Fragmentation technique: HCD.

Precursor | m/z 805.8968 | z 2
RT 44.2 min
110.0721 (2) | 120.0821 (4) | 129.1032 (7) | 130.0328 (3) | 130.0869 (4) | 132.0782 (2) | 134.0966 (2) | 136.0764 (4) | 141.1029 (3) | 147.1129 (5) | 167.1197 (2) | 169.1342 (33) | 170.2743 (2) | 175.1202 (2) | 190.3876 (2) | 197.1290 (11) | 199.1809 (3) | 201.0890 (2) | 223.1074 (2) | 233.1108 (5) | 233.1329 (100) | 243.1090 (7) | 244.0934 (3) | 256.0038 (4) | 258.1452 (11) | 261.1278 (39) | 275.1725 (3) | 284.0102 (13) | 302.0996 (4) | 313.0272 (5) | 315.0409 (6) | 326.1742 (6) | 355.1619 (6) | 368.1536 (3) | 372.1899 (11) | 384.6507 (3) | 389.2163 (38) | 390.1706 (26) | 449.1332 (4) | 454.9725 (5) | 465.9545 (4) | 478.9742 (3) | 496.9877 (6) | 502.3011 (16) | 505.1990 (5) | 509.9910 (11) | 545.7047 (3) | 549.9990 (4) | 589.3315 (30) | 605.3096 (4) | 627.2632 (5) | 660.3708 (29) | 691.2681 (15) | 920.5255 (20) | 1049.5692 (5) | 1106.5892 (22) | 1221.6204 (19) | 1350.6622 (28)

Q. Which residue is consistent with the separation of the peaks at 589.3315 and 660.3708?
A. Gap: 71.0393 | Match: alanine (A) | Residue mass: 71.0371

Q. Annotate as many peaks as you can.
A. y1 +K = 147.11; y2 +Q = 275.17; y3 +N = 389.22; y4 +I = 502.30; y5 +S = 589.33; y6 +A = 660.37; y8 +IF = 920.53; y9 +E = 1049.57; y10 +G = 1106.59; y11 +D = 1221.62; y12 +E = 1350.66; b2 +M[+15.9949]I = 261.13; b3 +E = 390.17; b4 +D = 505.20; b6 +GE = 691.27; y1-H2O = 129.10; y1-NH3 = 130.09; y2-NH3 = 258.15; y3-NH3 = 372.19; b2-CH4SO = 197.13; b3-CH4SO = 326.17; b6-CH4SO = 627.26; a2 = 233.13; int. NQ = 243.11; int. EDG = 302.10; immonium F = 120.08

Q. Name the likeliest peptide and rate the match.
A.
1. M[+15.9949]IEDGEIFASINQK - high, 99%

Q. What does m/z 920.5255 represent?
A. Ion y8 is the peak at m/z 920.5255: the last 8 residues (IFASINQK), charge 1+.

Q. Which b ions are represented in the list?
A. b2, b3, b4 and b6.